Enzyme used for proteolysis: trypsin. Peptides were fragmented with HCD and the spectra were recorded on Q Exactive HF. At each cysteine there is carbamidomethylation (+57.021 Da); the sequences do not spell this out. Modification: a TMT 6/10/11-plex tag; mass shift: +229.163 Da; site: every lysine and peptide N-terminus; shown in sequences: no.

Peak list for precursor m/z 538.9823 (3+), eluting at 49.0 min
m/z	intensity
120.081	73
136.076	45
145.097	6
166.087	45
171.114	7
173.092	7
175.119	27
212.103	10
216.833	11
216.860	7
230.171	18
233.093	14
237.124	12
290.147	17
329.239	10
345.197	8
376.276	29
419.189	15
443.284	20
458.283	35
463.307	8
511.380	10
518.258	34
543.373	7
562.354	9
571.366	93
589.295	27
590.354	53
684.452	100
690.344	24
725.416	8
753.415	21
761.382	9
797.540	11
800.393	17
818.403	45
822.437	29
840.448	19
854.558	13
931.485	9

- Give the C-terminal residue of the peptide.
  R, arginine.

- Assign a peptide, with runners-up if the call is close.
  {"DLILLGATAVEDR": "confident"}

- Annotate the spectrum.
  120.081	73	none
136.076	45	none
145.097	6	internal AT-CO
166.087	45	none
171.114	7	internal LG
173.092	7	internal AT
175.119	27	y1+
212.103	10	none
216.833	11	none
216.860	7	none
230.171	18	intact tag
233.093	14	none
237.124	12	none
290.147	17	y2+
329.239	10	none
345.197	8	b1+
376.276	29	none
419.189	15	y3+
443.284	20	none
458.283	35	b2+
463.307	8	none
511.380	10	none
518.258	34	y4+
543.373	7	a3+
562.354	9	none
571.366	93	b3+
589.295	27	y5+
590.354	53	none
684.452	100	b4+
690.344	24	y6+
725.416	8	none
753.415	21	none
761.382	9	y7+
797.540	11	b5+
800.393	17	y8-H2O+
818.403	45	y8+
822.437	29	none
840.448	19	none
854.558	13	b6+
931.485	9	y9+

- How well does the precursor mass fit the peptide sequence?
  The error is +3.7 ppm, given a calculated m/z of 538.9803.

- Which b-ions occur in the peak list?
  b1, b2, b3, b4, b5 and b6.

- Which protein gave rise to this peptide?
  Phospholipid-transporting ATPase (Atp11a, D4A7K5), residues 654 to 666 (other genes whose proteins hold it: 1).

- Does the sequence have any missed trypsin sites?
  No.